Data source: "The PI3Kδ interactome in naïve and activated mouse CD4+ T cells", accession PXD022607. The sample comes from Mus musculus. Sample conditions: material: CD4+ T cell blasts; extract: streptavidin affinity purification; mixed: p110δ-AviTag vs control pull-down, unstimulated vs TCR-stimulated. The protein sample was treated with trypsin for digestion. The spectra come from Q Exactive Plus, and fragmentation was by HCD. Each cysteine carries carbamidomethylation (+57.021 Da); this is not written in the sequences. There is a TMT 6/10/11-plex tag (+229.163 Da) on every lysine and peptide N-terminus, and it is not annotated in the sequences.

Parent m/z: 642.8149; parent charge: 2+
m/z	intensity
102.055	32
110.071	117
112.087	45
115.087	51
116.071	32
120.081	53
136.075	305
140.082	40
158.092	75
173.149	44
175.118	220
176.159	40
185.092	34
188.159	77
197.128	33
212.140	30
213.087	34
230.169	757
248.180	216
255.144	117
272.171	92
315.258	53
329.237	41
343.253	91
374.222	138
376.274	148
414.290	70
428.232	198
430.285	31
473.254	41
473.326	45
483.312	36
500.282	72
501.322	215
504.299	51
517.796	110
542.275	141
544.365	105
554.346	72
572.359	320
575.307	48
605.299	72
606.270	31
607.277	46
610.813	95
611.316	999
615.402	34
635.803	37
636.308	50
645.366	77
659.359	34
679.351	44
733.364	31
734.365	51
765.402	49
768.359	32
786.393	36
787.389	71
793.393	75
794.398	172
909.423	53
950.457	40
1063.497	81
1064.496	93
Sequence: M[Oxidation]DNPFYPR
Reliability: high
Not ruled out: none
Precursor mass error: -1.5 ppm | Explained intensity: 34% | Bonds covered: 4 of 7 | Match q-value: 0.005 | Protein match: Protein kinase C theta type (Prkcq, Q02111) | Species: Mus musculus
Peak assignments:
- y(1), 175.118
- y(2), 272.171
- y(5), 679.351
- y(6), 793.393
- b(3), 606.270
- y(1)-NH3, 158.092
- y(2)-NH3, 255.144
- b(2)-CH4SO, 428.232
- b(3)-CH4SO, 542.275
- b(5)-CH4SO, 786.393
- p-CH4SO++, 610.813
- immonium R-NH3, 112.087
- immonium F, 120.081
- immonium Y, 136.075
- tag ion, 230.169